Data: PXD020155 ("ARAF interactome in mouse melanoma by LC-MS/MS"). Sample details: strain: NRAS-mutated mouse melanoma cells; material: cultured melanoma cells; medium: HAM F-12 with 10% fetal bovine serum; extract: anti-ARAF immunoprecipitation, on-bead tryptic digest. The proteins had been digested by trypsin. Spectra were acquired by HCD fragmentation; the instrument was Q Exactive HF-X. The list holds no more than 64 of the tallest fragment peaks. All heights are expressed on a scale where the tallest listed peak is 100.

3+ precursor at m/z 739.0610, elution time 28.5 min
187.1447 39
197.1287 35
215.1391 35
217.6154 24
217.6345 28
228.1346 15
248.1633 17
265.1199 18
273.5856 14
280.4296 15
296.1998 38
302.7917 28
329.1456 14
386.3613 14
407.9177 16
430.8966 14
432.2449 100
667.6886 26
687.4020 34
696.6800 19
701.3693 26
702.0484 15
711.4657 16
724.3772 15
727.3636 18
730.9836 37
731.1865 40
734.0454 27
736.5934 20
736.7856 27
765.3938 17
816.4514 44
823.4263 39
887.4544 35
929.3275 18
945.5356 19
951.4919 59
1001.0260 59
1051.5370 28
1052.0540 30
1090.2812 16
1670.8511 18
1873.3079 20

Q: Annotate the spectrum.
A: y4 at 432.2449; y19++ at 1001.0260; y18++ at 951.4919; y8 at 816.4514; y16++ at 823.4263; a2 at 187.1447; b3-H2O at 296.1998; y17++ at 887.4544; b2-H2O at 197.1287; b2 at 215.1391; y7 at 687.4020; y20++ at 1051.5370; y19+++ at 667.6886; y20+++ at 701.3693; b16 at 1670.8511; y2 at 248.1633; internal-VQ at 228.1346

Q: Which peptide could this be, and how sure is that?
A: {"ITVQQGRTGNSEKEAALPSTK": "very high"}